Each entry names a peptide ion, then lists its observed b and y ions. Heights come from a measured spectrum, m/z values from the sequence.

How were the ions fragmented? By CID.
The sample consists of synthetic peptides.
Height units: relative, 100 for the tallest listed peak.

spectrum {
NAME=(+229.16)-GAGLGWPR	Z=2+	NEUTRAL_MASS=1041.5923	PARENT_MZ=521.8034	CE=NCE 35
175.119 [11] <y_1>
272.172 [17] <y_2>
287.192 [8] <b_1>
358.229 [8] <b_2>
415.250 [13] <b_3>
458.251 [5] <y_3>
515.273 [8] <y_4>
528.334 [16] <b_4>
585.356 [73] <b_5>
628.357 [4] <y_5>
685.378 [15] <y_6>
756.415 [11] <y_7>
771.435 [100] <b_6>
868.488 [8] <b_7>
}

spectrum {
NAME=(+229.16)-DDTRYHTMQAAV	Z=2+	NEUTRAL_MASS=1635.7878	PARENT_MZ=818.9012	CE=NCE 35
345.197 [21] <b_1>
388.219 [4] <y_4>
460.224 [50] <b_2>
460.718 [11] <y_8 2+>
509.251 [5] <b_6 2+>
538.769 [2] <y_9 2+>
559.775 [2] <b_7 2+>
561.272 [3] <b_3>
589.293 [4] <y_10 2+>
620.307 [1] <y_6>
625.295 [16] <b_8 2+>
646.806 [2] <y_11 2+>
689.325 [79] <b_9 2+>
717.373 [11] <b_4>
724.843 [67] <b_10 2+>
757.366 [8] <y_7>
760.362 [100] <b_11 2+>
880.436 [4] <b_5>
920.429 [2] <y_8>
1017.495 [13] <b_6>
1076.531 [2] <y_9>
1118.543 [4] <b_7>
1177.578 [53] <y_10>
1249.583 [5] <b_8>
1292.605 [12] <y_11>
1377.642 [1] <b_9>
}

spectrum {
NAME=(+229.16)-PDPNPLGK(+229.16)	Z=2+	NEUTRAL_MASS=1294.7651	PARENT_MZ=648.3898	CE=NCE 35
376.276 [3] <y_1>
433.297 [7] <y_2>
442.250 [100] <b_2>
643.434 [5] <y_4>
854.530 [92] <y_6>
863.482 [2] <b_6>
920.504 [2] <b_7>
969.557 [1] <y_7>
}

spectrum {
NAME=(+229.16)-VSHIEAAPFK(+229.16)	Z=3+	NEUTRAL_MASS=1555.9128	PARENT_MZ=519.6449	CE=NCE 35
277.168 [2] <b_3 2+>
310.702 [36] <y_3 2+>
333.710 [4] <b_4 2+>
346.221 [1] <y_4 2+>
376.276 [8] <y_1>
398.232 [17] <b_5 2+>
433.750 [64] <b_6 2+>
446.260 [1] <y_6 2+>
469.269 [100] <b_7 2+>
523.344 [3] <y_2>
553.330 [7] <b_3>
591.329 [2] <b_9 2+>
620.397 [94] <y_3>
666.414 [3] <b_4>
691.434 [8] <y_4>
762.471 [5] <y_5>
866.493 [1] <b_6>
891.514 [2] <y_6>
937.530 [12] <b_7>
}

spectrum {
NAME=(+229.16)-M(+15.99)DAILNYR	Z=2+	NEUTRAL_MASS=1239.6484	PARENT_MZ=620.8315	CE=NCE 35
175.119 [2] <y_1>
338.182 [5] <y_2>
339.700 [1] <y_5 2+>
375.219 [2] <y_6 2+>
377.206 [7] <b_1>
452.225 [7] <y_3>
492.233 [64] <b_2>
563.270 [6] <b_3>
565.309 [7] <y_4>
676.354 [19] <b_4>
678.393 [5] <y_5>
749.430 [100] <y_6>
789.438 [13] <b_5>
864.457 [17] <y_7>
903.481 [15] <b_6>
1066.544 [12] <b_7>
}

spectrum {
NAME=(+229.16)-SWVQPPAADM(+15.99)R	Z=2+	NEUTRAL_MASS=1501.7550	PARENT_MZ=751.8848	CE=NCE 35
317.202 [4] <b_1>
322.154 [48] <y_2>
437.181 [2] <y_3>
503.282 [13] <b_2>
508.218 [3] <y_4>
579.255 [1] <y_5>
593.787 [2] <y_10 2+>
602.350 [25] <b_3>
676.308 [5] <y_6>
730.409 [91] <b_4>
773.361 [26] <y_7>
827.461 [3] <b_5>
901.420 [8] <y_8>
924.514 [1] <b_6>
995.551 [4] <b_7>
1000.488 [5] <y_9>
1066.588 [5] <b_8>
1181.615 [100] <b_9>
1186.567 [5] <y_10>
1328.651 [3] <b_10>
}

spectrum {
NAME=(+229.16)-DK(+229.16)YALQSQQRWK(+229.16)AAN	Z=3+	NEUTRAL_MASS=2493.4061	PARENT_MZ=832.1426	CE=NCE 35
345.197 [54] <b_1>
433.263 [15] <b_3 2+>
468.781 [31] <b_4 2+>
525.323 [31] <b_5 2+>
589.353 [62] <b_6 2+>
615.849 [31] <y_8 2+>
632.393 [38] <y_4>
659.365 [8] <y_9 2+>
696.898 [54] <b_8 2+>
702.455 [23] <b_2>
723.394 [15] <y_10 2+>
760.927 [46] <b_9 2+>
779.936 [92] <y_11 2+>
815.455 [100] <y_12 2+>
818.472 [46] <y_5>
838.978 [38] <b_10 2+>
865.518 [23] <b_3>
896.986 [23] <y_13 2+>
932.018 [23] <b_11 2+>
936.555 [31] <b_4>
974.573 [8] <y_6>
1049.640 [38] <b_5>
1075.615 [69] <y_14 2+>
1102.632 [38] <y_7>
1110.646 [8] <b_12 2+>
1146.165 [15] <b_13 2+>
1177.698 [31] <b_6>
1264.730 [8] <b_7>
1317.723 [8] <y_9>
1392.789 [8] <b_8>
}

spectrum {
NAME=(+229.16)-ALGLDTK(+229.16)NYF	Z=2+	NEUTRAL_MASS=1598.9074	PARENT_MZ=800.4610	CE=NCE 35
301.207 [15] <b_1>
414.291 [11] <b_2>
471.313 [10] <b_3>
565.308 [4] <y_7 2+>
579.368 [13] <b_7 2+>
584.397 [9] <b_4>
593.819 [1] <y_8 2+>
636.390 [24] <b_8 2+>
650.361 [1] <y_9 2+>
699.424 [63] <b_5>
717.922 [100] <b_9 2+>
901.498 [57] <y_5>
1016.525 [14] <y_6>
1129.609 [6] <y_7>
1157.729 [1] <b_7>
1186.631 [21] <y_8>
1299.715 [15] <y_9>
}

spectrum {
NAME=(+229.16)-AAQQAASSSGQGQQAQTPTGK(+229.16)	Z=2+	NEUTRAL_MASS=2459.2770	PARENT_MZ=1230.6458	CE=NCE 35
372.244 [5] <b_2>
376.276 [4] <y_1>
433.297 [17] <y_2>
500.303 [21] <b_3>
534.345 [4] <y_3>
628.362 [36] <b_4>
631.398 [100] <y_4>
699.399 [34] <b_5>
715.383 [3] <y_12 2+>
732.445 [47] <y_5>
770.436 [39] <b_6>
857.468 [25] <b_7>
860.504 [18] <y_6>
916.969 [1] <y_17 2+>
931.541 [31] <y_7>
944.500 [13] <b_8>
1031.532 [13] <b_9>
1045.027 [1] <y_19 2+>
1059.600 [15] <y_8>
1088.553 [7] <b_10>
1187.658 [4] <y_9>
1216.612 [17] <b_11>
1244.680 [21] <y_10>
1273.633 [8] <b_12>
1372.738 [5] <y_11>
1401.692 [26] <b_13>
1429.760 [27] <y_12>
1516.792 [24] <y_13>
1529.751 [30] <b_14>
1600.788 [32] <b_15>
1603.824 [31] <y_14>
1690.856 [31] <y_15>
1728.846 [36] <b_16>
1761.893 [23] <y_16>
1829.894 [49] <b_17>
1832.930 [16] <y_17>
1960.989 [3] <y_18>
}

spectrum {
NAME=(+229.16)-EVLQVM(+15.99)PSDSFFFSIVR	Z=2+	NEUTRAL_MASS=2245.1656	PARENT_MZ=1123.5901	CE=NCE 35
359.213 [14] <b_1>
458.281 [31] <b_2>
474.303 [4] <y_4>
571.365 [32] <b_3>
621.372 [5] <y_5>
699.424 [78] <b_4>
724.848 [4] <y_12 2+>
768.440 [7] <y_6>
798.492 [83] <b_5>
838.411 [2] <y_14 2+>
915.509 [8] <y_7>
944.487 [4] <y_16 2+>
945.528 [43] <b_6>
1002.541 [92] <y_8>
1042.580 [3] <b_7>
1204.600 [6] <y_10>
1244.639 [29] <b_9>
1301.652 [100] <y_11>
1331.671 [3] <b_10>
1448.688 [30] <y_12>
1478.740 [3] <b_11>
1547.756 [14] <y_13>
1625.808 [3] <b_12>
1675.815 [9] <y_14>
1772.877 [3] <b_13>
1788.899 [9] <y_15>
1887.967 [4] <y_16>
}

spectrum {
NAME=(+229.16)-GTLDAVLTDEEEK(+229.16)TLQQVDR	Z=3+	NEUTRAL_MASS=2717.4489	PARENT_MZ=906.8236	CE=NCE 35
287.192 [2] <b_1>
290.146 [1] <y_2>
388.239 [4] <b_2>
389.214 [2] <y_3>
501.323 [5] <b_3>
517.273 [6] <y_4>
608.864 [24] <y_8 2+>
616.350 [61] <b_4>
645.331 [8] <y_5>
673.385 [21] <y_9 2+>
687.387 [20] <b_5>
737.907 [21] <y_10 2+>
758.416 [13] <y_6>
786.456 [32] <b_6>
802.428 [66] <y_11 2+>
859.463 [15] <y_7>
899.540 [4] <b_7>
930.504 [14] <b_13 2+>
967.007 [14] <y_14 2+>
981.028 [13] <b_14 2+>
1000.588 [5] <b_8>
1016.542 [9] <y_15 2+>
1037.570 [16] <b_15 2+>
1052.060 [42] <y_16 2+>
1101.599 [23] <b_16 2+>
1109.574 [12] <y_17 2+>
1115.615 [41] <b_9>
1165.628 [17] <b_17 2+>
1166.116 [6] <y_18 2+>
1215.162 [9] <b_18 2+>
1216.721 [12] <y_8>
1244.657 [18] <b_10>
1272.676 [100] <b_19 2+>
1345.764 [4] <y_9>
1373.700 [7] <b_11>
1474.806 [3] <y_10>
1502.742 [6] <b_12>
1603.849 [2] <y_11>
1718.876 [1] <y_12>
1819.923 [2] <y_13>
}

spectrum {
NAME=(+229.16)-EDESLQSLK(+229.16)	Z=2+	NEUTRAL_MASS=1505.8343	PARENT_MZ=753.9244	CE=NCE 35
359.213 [18] <b_1>
376.276 [100] <y_1>
474.240 [79] <b_2>
489.360 [30] <y_2>
517.308 [3] <y_7 2+>
574.822 [15] <y_8 2+>
576.392 [52] <y_3>
603.282 [45] <b_3>
690.314 [48] <b_4>
704.450 [52] <y_4>
803.398 [33] <b_5>
817.534 [24] <y_5>
904.567 [45] <y_6>
931.457 [58] <b_6>
1018.489 [18] <b_7>
1033.609 [82] <y_7>
1131.573 [33] <b_8>
1148.636 [42] <y_8>
}

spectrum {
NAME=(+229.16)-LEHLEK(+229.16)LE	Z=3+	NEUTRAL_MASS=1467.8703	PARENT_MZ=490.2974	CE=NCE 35
261.145 [5] <y_2>
305.182 [72] <b_3 2+>
343.254 [7] <b_1>
361.724 [37] <b_4 2+>
426.245 [88] <b_5 2+>
430.768 [21] <y_5 2+>
472.297 [42] <b_2>
499.298 [5] <y_6 2+>
604.874 [19] <b_6 2+>
609.356 [100] <b_3>
618.402 [51] <y_3>
661.416 [5] <b_7 2+>
722.440 [2] <b_4>
747.445 [53] <y_4>
860.529 [12] <y_5>
}

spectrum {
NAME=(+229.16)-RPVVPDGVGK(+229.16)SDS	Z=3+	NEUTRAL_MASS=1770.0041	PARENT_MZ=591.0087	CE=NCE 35
341.234 [6] <b_4 2+>
386.271 [2] <b_1>
389.760 [4] <b_5 2+>
411.232 [8] <y_6 2+>
447.274 [100] <b_6 2+>
475.785 [10] <b_7 2+>
525.319 [10] <b_8 2+>
545.783 [8] <y_9 2+>
665.367 [6] <y_4>
681.461 [8] <b_4>
722.388 [15] <y_5>
732.459 [2] <b_10 2+>
878.478 [44] <y_7>
893.541 [4] <b_6>
950.562 [2] <b_7>
1090.558 [4] <y_9>
}